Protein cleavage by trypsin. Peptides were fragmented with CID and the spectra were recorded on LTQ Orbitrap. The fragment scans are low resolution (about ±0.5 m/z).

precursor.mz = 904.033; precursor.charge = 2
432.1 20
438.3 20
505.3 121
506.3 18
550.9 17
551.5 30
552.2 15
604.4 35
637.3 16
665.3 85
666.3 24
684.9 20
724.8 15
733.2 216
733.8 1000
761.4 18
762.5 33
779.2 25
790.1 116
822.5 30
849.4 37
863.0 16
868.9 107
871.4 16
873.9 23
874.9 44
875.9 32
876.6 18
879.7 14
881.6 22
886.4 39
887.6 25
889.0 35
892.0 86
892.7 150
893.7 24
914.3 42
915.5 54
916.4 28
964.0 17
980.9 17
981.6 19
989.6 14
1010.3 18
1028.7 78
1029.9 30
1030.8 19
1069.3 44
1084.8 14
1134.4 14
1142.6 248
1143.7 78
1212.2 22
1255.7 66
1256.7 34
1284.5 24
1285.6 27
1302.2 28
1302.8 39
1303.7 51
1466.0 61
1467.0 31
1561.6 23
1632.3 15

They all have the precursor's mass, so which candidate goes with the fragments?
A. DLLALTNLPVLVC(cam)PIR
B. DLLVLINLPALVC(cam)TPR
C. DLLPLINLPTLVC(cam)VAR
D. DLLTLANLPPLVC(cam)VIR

DLLPLINLPTLVC(cam)VAR (C). Matching b and y ions: 3 for A, 3 for B, 17 for C and 3 for D.

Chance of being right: 0.99
Interpreted peaks:
ion	m/z
y4	505.3
y5	604.4
y8	915.5
y9	1028.7
y10	1142.6
y11	1255.7
y13	1466.0
y13^2	733.8
y14^2	790.1
b6	665.3
b8	892.7
b12	1302.8
b7-NH3	762.5
y4 13C	506.3
b6 13C	666.3
b8 13C	893.7
y8 13C	916.4
y10 13C	1143.7
y11 13C	1256.7
y13 13C	1467.0